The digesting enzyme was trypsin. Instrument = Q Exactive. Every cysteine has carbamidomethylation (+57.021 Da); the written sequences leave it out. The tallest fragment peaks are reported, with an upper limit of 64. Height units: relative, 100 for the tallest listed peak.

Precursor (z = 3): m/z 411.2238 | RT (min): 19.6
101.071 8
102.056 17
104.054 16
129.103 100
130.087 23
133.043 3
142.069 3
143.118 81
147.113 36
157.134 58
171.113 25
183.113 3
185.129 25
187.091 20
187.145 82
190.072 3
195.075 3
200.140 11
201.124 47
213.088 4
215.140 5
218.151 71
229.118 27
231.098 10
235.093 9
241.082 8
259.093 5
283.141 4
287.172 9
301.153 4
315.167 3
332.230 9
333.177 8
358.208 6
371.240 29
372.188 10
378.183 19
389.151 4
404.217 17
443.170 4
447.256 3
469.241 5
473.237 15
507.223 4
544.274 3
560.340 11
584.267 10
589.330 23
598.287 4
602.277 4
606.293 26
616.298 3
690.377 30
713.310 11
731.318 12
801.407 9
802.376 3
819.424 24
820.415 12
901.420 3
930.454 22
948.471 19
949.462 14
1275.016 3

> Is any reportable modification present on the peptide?
Modifications to report: none.

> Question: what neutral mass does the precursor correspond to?
Using (m/z − 1.00728) × 3, the mass is 1230.650 Da.

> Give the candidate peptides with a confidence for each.
- LAVEETGKADAK - near certain, 99%

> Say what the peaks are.
* 102.056 = immonium E
* 129.103 = y1-H2O
* 130.087 = y1-NH3
* 147.113 = y1
* 157.134 = a2
* 185.129 = b2
* 200.140 = y2-H2O
* 201.124 = y2-NH3
* 218.151 = y2
* 287.172 = int. TGK
* 315.167 = y3-H2O
* 333.177 = y3
* 358.208 = int. TGKA
* 372.188 = int. GKAD
* 404.217 = y4
* 589.330 = y6
* 690.377 = y7
* 801.407 = y8-H2O
* 819.424 = y8
* 930.454 = y9-H2O
* 948.471 = y9

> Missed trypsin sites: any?
1 missed: after K8.

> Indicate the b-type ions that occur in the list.
b2.

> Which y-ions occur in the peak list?
y1, y2, y3, y4, y6, y7, y8 and y9.